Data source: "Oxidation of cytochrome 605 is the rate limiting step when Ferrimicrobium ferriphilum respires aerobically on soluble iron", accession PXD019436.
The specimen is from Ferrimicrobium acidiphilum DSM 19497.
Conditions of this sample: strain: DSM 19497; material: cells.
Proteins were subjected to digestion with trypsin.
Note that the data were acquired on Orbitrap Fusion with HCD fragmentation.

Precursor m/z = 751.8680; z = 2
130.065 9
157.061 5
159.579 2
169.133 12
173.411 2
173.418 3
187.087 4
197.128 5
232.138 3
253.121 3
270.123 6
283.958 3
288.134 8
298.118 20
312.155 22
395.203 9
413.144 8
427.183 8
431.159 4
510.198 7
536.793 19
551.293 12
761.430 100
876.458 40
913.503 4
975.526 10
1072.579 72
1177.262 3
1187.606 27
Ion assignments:
232.138: y2 +GR
395.203: y3 +Y
551.293: y5 +GV
761.430: y7 +PL
876.458: y8 +D
975.526: y9 +V
1072.579: y10 +P
536.793: y10++
1187.606: y11 +D
431.159: b3 +EWD
298.118: b2-H2O
413.144: b3-H2O
510.198: b4-H2O
288.134: a2
169.133: PV-CO internal
197.128: PV internal
312.155: DPV internal
427.183: DPVD internal
Candidate sequences: {"EWDPVDPLGVYGR": 0.99}
Mods: none
Formula: C69H99N17O21
Monoisotopic mass: 1501.7201 Da
Precursor error: +0.9 ppm
Explained intensity: 90%
Backbone bonds with an ion: 8 of 12
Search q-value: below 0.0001
From protein: dTDP-4-dehydrorhamnose reductase (rfbD, A0A0D8FYH8)
Taxon: Ferrimicrobium acidiphilum
Residues the ladder does not order: E1-W2, P7-L8, G9-V10, G12-R13